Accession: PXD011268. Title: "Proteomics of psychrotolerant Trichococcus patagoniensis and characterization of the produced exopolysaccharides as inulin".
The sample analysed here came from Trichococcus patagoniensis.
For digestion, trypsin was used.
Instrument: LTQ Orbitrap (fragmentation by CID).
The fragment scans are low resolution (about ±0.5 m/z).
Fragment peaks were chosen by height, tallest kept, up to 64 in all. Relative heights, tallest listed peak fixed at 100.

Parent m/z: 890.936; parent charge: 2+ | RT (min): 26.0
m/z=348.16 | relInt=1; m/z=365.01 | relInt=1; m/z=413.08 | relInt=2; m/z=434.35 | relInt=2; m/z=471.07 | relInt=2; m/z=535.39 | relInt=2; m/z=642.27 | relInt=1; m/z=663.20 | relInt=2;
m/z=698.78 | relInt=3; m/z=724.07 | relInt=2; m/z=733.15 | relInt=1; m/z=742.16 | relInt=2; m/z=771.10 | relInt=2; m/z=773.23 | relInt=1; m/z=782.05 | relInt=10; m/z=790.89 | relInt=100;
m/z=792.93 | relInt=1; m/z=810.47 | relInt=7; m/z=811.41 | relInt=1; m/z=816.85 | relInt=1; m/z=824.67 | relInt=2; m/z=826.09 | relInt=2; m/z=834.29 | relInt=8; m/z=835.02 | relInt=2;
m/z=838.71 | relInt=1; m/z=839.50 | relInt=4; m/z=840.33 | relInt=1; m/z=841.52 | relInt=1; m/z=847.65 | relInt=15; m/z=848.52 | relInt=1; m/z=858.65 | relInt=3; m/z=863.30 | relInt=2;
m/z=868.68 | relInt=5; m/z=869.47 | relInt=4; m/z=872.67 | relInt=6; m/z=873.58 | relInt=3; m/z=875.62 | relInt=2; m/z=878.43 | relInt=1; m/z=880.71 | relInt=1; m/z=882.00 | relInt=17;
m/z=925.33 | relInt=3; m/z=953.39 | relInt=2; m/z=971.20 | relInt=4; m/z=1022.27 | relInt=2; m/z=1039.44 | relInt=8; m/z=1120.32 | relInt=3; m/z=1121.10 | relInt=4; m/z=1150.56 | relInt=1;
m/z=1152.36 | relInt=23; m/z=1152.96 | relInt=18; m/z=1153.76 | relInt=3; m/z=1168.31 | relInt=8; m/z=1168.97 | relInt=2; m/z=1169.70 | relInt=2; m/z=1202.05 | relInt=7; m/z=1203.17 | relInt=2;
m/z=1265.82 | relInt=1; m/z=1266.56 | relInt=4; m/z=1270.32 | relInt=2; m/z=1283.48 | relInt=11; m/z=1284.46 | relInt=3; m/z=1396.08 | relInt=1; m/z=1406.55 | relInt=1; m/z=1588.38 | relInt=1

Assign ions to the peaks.
y4 at 535.39, y6 +FQ at 810.47, y7 +D at 925.33, y8 +N at 1039.44, y9 +E at 1168.31, y10 +D at 1283.48, y11++ +I at 698.78, y13++ +PS at 790.89, y14++ +S at 834.29, b9 at 971.20, y8-NH3 at 1022.27, y10-NH3 at 1266.56, y13-H2O++ at 782.05, b7-H2O at 724.07, p-H2O++ at 882.00, y6 iso1 at 811.41, y10 iso1 at 1284.46

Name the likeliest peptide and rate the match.
LSPSIDENDFQTKMR
Reliability: confident, 99%